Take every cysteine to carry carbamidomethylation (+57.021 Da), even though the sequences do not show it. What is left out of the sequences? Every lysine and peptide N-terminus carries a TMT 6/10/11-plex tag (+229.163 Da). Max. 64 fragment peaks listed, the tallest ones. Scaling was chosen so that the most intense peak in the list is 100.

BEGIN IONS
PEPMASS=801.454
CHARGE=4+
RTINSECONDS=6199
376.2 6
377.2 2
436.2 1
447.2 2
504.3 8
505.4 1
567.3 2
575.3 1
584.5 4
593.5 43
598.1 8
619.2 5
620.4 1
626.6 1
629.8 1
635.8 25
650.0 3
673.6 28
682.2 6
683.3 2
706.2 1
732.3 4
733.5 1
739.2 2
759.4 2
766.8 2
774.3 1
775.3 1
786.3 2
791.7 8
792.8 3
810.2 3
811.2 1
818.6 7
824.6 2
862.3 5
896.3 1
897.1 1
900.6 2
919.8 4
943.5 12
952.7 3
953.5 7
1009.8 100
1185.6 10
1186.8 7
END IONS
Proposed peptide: GAPAADDDKGPQPLLLPPSTALDGAK
Conf.: 90%
PTMs: only the fixed ones; Elemental formula: C134[13C]12H239N32[15N]3O44; Bonds covered: 7 of 25; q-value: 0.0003; Source protein: Forkhead box protein G1 (Foxg1, Q60987); Residues: 87-112; Organism: Mus musculus; Neutral mass: 3201.787 Da; Residues the ladder does not order: G1-K9, G10-L15, P17-A21, G24-A25
Peak identities: 376.2: y1; 504.3: y3; 619.2: y4; 732.3: y5; 1185.6: y10; 593.5: y10 2+; 650.0: y11 2+; 952.7: y17 2+; 1009.8: b16 2+; 377.2: y1 13C; 505.4: y3 13C; 620.4: y4 13C; 733.5: y5 13C; 1186.8: y10 13C

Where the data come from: Sample species: Mus musculus. Peptides were produced with trypsin as the protease. Fragmented using CID. Fragment masses are of low resolution, good to about 0.5 m/z.